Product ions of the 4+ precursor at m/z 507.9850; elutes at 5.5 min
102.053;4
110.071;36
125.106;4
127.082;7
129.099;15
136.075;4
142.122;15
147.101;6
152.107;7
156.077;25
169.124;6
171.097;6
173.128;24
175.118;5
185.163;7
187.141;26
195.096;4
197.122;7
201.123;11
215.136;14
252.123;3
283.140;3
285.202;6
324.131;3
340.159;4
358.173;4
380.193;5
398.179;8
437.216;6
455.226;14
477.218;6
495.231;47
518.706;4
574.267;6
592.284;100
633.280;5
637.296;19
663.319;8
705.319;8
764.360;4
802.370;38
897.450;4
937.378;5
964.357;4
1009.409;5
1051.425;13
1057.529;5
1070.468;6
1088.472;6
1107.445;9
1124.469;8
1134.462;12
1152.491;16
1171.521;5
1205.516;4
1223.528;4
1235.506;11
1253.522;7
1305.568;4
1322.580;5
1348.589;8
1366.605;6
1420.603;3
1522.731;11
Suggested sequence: LTVASHEEM[Oxidation]HNTAPPGQGH
ID confidence: very likely
Mods: oxidation on M9; Molecular formula: C84H129N27O30S; Precursor error: -0.5 ppm
Fragment assignments:
110.071,imm H
156.077,y1
173.128,int(TV-CO)
187.141,a2
201.123,int(TV)
215.136,b2
283.140,int(PGQ)
324.131,y3-NH3
340.159,int(PGQG)
380.193,int(PPGQ)
398.179,y4
437.216,int(PPGQG)
495.231,y5
592.284,y6
633.280,b11 2+
663.319,y7
764.360,y8
1348.589,b12-H2O
1366.605,b12
1420.603,y13

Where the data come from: Protease for the digest: trypsin.